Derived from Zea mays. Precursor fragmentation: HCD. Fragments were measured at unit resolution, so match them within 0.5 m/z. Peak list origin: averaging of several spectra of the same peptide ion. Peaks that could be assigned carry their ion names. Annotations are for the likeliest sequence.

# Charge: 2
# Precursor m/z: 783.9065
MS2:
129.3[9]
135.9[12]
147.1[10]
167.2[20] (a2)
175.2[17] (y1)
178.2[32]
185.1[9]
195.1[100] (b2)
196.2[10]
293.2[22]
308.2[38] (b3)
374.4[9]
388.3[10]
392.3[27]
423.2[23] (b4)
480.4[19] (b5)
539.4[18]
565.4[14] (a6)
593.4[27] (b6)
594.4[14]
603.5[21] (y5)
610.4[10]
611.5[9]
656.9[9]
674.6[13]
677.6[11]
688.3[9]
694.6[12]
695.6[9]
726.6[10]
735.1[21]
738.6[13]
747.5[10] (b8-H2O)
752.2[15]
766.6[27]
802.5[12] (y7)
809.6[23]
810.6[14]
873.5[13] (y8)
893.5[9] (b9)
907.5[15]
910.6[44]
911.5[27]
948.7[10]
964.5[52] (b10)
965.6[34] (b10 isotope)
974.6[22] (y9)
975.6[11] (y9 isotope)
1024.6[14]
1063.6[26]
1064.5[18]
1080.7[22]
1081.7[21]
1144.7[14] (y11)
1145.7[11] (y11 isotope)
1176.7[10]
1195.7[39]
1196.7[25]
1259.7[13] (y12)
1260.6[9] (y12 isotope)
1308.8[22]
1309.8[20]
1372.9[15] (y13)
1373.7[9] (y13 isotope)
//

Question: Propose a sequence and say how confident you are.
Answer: {"GHLDGLTAQAPALM(+15.99)R": "99%"}

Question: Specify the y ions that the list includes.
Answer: y1, y5, y7, y8, y9, y11, y12 and y13.

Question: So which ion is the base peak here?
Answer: The peak at m/z 195.1 is b2: the first 2 residues (GH), charge 1+.

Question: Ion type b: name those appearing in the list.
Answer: b2, b3, b4, b5, b6, b9 and b10.